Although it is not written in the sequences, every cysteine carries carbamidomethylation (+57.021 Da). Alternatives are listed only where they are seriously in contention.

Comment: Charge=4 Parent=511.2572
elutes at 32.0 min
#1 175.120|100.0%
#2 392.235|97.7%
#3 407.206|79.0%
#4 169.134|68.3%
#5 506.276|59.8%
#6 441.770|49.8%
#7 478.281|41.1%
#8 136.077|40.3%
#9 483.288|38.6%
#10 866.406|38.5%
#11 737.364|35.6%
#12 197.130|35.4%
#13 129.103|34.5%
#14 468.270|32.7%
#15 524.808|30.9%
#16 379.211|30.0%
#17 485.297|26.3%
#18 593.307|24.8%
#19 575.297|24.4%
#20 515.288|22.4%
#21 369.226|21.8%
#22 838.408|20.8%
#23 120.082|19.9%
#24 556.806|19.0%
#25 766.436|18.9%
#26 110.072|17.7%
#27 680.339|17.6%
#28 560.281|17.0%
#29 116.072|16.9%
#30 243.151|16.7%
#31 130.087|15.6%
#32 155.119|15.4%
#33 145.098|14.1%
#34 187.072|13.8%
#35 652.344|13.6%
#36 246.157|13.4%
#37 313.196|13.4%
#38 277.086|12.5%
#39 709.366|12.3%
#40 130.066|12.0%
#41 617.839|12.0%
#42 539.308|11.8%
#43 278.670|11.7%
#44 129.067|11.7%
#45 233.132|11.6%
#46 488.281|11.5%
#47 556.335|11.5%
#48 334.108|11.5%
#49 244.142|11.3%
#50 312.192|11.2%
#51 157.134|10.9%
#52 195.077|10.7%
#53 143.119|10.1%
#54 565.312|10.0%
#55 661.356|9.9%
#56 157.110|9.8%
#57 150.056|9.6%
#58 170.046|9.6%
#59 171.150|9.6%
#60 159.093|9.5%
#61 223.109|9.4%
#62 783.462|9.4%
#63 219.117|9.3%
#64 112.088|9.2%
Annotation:
imm R-NH3 112.088
y3(3+) 130.087
imm Y 136.077
y1-H2O 157.110
y1 175.120
internal-GE 187.072
y4(2+) 243.151
b2 244.142
internal-EM(ox) 277.086
y5(2+) 278.670
internal-GEM(ox) 334.108
a3 379.211
y8(2+) 392.235
b3 407.206
y9(2+) 441.770
y4-NH3 468.270
a4 478.281
y10-CH4SO(2+) 483.288
y4 485.297
b4 506.276
y10(2+) 515.288
y5-NH3 539.308
y5 556.335
a5 565.312
b5-H2O 575.297
b5 593.307
a6 652.344
b6 680.339
a7 709.366
b7 737.364
y8-NH3 766.436
y8 783.462
a8 838.408
b8 866.406
Plausible peptides:
#1 RSYVSSGEM(ox)M(ox)VGGLAPGRR 0.99
Precursor error: +8.0 ppm; Bond coverage: 14 of 18; Species: Homo sapiens; Precursor neutral mass: 2041.000 Da; Order not shown by the fragments: R1-S2, G12-L14, G17-R18

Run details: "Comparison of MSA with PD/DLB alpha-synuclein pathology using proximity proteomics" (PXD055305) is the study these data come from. The biological source of the sample is Homo sapiens. The sample: material: post-mortem brain sections (striatum and midbrain, pooled); extract: streptavidin bead capture of BAR-biotinylated proteins. Proteolytic enzyme: trypsin. Fragmentation was carried out by HCD, with Orbitrap Fusion as the instrument.